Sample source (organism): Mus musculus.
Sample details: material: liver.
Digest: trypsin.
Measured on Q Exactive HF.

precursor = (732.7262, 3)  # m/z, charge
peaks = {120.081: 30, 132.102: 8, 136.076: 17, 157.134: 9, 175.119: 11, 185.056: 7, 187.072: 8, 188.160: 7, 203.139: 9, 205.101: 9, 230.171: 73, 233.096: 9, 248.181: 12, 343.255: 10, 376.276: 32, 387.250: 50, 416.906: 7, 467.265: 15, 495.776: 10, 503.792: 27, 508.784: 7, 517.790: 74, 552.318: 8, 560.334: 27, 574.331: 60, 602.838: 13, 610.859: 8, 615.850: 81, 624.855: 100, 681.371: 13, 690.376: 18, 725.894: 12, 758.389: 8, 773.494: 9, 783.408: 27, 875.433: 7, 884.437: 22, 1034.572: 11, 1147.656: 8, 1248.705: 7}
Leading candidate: [TMT6plex]-K[TMT6plex]ADC[Carbamidomethyl]TITMADSDLLAL
Confidence in the match: very high
Chemical formula: C88[13C]8H164N20[15N]2O31S2; Calculated monoisotopic mass: 2195.1583 Da; Error: -0.7 ppm; Share of listed intensity explained: 73%; Cleavages seen: 11 of 15; Protein match: Sterol carrier protein 2 (Scp2, P32020); Position in protein: 492-507; Taxon: Mus musculus; Precursor neutral mass: 2195.157 Da; Cleavage: one end was not made by the enzyme
Marked peaks: 624.855 -> b7 2+, 615.850 -> b7-H2O 2+, 517.790 -> b5 2+, 230.171 -> tag ion, 574.331 -> b6 2+, 387.250 -> b3 2+, 783.408 -> b10 2+, 884.437 -> b12 2+, 690.376 -> b8 2+, 467.265 -> b4 2+, 681.371 -> b8-H2O 2+, 725.894 -> b9 2+, 1034.572 -> b5, 233.096 -> int(TM), 203.139 -> y2, 205.101 -> int(TM-CO), 773.494 -> b3, 132.102 -> y1, 1147.656 -> b6, 187.072 -> int(AD), 508.784 -> b5-H2O 2+, 875.433 -> b12-H2O 2+, 1248.705 -> b7